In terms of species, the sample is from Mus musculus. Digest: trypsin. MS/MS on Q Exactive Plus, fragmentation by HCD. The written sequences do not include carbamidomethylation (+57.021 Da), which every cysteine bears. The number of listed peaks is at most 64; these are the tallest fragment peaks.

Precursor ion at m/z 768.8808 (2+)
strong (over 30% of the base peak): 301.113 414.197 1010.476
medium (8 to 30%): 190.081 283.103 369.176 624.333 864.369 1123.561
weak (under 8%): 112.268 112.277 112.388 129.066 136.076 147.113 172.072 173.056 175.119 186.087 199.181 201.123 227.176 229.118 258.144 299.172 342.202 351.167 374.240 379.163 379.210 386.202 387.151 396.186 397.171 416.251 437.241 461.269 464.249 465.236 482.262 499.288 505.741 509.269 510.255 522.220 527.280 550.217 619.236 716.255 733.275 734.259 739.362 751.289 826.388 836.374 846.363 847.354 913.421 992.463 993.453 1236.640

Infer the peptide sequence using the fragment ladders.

The neutral mass of the precursor (m/z 768.8808, 2+) is 1535.747 Da.

We read the y series from the C-terminus, starting from water plus a proton (19.018):
y1 147.113: +128.095 = K
y3 374.240: +227.127 = maybe A + R, or L/I + N, or Q + V; order not shown
y4 461.269: +87.029 = S
y6 739.362: +278.093 = maybe D + Y, or F + M, or M + M(+15.99); order not shown
y7 826.388: +87.026 = S
y9 1010.476: +184.088 = maybe P + S; order not shown
y10 1123.561: +113.085 = L/I
y11 1236.640: +113.079 = L/I
The last y ion falls 300.11 short of MH+, which corresponds to maybe H + Y, or N + W; order not shown

In the b series, reading runs from the N-terminus and begins at a proton (1.007):
b2 173.056: +172.049 = maybe D + G; order not shown
b3 301.113: +128.057 = Q
b4 414.197: +113.084 = L/I
b5 527.280: +113.083 = L/I
b6 624.333: +97.053 = P
b ion 913.421: +289.088 = maybe C(+57.02) + E; order not shown

From b 624.333, y 826.388 and the neutral mass: 87.04 = S
From b 913.421, y 739.362 and the neutral mass: 115.02 = maybe D
From b 913.421, y 461.269 and the neutral mass: 163.07 = Y

Putting the steps together: {172.049}QLLPSS{115.02}YS{227.127}K. This is not a full sequence. Mass does not tell L from I, so L stands for either.

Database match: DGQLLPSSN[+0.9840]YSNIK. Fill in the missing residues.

DG accounts for the 172.049 gap (calc. 172.048).
N[+0.9840] accounts for the 115.02 gap (calc. 115.027).
NI accounts for the 227.127 gap (calc. 227.127).
Total: 1535.747 Da calculated, 1535.747 Da from the precursor.

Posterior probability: 0.99
Fragment assignments: immonium Y = 136.076; y1 = 147.113; b2 = 173.056; int(GQ) = 186.087; int(LL-CO) = 199.181; int(LL) = 227.176; b3-H2O = 283.103; int(GQL) = 299.172; b3 = 301.113; y3 = 374.240; a4 = 386.202; int(PSSN[+0.9840]) = 387.151; b4-H2O = 396.186; b4-NH3 = 397.171; b4 = 414.197; y4 = 461.269; a5 = 499.288; y9++ = 505.741; b5-H2O = 509.269; b5-NH3 = 510.255; b5 = 527.280; b6 = 624.333; y6 = 739.362; y7 = 826.388; b9 = 913.421; y9-H2O = 992.463; y9-NH3 = 993.453; y9 = 1010.476; y10 = 1123.561; y11 = 1236.640